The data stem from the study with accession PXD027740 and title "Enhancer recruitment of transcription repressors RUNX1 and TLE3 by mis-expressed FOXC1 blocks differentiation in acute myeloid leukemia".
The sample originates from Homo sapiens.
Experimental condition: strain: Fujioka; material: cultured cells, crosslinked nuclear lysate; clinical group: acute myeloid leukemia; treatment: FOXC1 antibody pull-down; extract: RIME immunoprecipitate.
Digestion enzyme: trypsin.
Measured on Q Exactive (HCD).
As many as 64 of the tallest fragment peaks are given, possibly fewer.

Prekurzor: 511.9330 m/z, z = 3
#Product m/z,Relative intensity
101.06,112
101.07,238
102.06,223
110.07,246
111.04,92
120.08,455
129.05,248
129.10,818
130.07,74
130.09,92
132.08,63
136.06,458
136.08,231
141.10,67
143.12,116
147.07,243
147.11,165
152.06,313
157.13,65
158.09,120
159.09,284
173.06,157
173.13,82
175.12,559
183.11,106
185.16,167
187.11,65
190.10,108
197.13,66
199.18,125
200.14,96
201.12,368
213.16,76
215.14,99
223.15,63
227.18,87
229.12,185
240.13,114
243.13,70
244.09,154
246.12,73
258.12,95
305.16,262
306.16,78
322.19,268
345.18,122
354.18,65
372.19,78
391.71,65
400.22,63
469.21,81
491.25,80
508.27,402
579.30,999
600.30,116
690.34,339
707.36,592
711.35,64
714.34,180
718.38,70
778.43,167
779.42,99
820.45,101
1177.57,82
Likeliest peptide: VEKNENLQAWFR (prob. 99%)
Modified residues: none
Formula: C69H104N20O20
Mass error: +2.3 ppm
Matched intensity: 52%
Protein: WASH complex subunit 5 (WASHC5, Q12768)
Position in protein: 466-477
Stretches of unproven order: V1-E2, N4-E5
Peak annotations: 175.12 = y1, 322.19 = y2, 508.27 = y3, 579.30 = y4, 707.36 = y5, 820.45 = y6, 1177.57 = y9, 229.12 = b2, 600.30 = b5, 714.34 = b6, 158.09 = y1-NH3, 305.16 = y2-NH3, 246.12 = y3-NH3++, 690.34 = y5-NH3, 201.12 = a2, 244.09 = internal NE, 258.12 = internal AW, 354.18 = internal EKN-H2O, 372.19 = internal EKN, 101.07 = imm. Q, 102.06 = imm. E, 120.08 = imm. F, 159.09 = imm. W